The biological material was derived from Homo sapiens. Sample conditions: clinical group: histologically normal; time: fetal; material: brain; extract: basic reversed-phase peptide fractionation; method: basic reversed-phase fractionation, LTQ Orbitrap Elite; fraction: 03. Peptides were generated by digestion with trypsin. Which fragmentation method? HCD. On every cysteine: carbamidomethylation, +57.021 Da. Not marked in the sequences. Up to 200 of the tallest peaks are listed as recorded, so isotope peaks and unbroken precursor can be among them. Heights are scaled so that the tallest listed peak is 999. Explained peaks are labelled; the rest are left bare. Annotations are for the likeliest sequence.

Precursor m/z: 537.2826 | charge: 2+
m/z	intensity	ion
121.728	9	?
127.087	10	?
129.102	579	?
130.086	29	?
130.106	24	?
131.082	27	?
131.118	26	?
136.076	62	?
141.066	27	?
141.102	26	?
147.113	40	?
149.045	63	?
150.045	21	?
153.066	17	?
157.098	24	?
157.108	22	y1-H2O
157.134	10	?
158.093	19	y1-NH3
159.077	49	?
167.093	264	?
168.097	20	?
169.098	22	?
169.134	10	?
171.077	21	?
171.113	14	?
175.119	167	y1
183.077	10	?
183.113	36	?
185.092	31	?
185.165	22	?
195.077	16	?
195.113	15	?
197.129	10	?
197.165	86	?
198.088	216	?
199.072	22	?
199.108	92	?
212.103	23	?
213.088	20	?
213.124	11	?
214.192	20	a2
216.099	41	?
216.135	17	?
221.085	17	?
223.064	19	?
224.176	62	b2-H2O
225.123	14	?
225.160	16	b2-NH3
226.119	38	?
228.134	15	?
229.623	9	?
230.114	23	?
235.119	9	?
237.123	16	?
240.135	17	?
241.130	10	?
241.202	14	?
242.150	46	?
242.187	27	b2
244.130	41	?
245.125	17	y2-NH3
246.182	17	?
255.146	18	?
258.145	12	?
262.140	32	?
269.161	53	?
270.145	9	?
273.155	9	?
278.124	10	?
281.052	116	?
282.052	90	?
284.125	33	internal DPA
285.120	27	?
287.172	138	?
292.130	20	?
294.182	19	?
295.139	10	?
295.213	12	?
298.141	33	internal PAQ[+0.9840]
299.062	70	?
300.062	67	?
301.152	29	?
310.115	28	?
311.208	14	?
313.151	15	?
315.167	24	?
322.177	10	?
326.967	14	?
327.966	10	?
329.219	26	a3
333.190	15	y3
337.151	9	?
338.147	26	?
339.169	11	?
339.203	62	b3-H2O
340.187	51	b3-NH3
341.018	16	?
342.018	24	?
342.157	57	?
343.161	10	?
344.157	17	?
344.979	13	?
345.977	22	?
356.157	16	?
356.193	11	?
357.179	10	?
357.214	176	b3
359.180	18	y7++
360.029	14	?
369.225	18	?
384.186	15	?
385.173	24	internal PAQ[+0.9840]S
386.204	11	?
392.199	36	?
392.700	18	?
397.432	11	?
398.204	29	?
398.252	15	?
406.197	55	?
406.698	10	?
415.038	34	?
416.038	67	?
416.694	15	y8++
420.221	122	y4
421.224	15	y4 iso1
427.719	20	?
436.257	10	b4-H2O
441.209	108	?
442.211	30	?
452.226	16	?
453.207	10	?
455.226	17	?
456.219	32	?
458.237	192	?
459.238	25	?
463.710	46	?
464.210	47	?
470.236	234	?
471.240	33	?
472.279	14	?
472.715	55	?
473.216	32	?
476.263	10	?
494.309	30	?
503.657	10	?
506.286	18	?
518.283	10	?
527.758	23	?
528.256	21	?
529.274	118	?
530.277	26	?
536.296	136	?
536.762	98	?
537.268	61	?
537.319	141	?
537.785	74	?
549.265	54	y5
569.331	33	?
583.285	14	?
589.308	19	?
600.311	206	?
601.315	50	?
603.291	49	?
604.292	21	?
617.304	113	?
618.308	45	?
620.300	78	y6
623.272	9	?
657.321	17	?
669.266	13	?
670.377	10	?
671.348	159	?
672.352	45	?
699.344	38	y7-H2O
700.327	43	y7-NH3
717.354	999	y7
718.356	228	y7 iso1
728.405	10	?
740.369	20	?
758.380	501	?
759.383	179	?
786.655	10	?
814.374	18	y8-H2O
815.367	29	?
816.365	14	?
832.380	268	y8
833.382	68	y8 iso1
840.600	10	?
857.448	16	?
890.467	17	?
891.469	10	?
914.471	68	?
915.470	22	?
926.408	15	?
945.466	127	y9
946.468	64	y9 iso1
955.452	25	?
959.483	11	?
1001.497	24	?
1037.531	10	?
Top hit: KLDPAQ[+0.9840]SASR
P(correct): 0.99
Modified residues: deamidation on Q6; Error: -0.6 ppm; Cleavages seen: 8 of 9; Protein match: Spectrin alpha chain, non-erythrocytic 1 (SPTAN1, Q13813); Taxon: Homo sapiens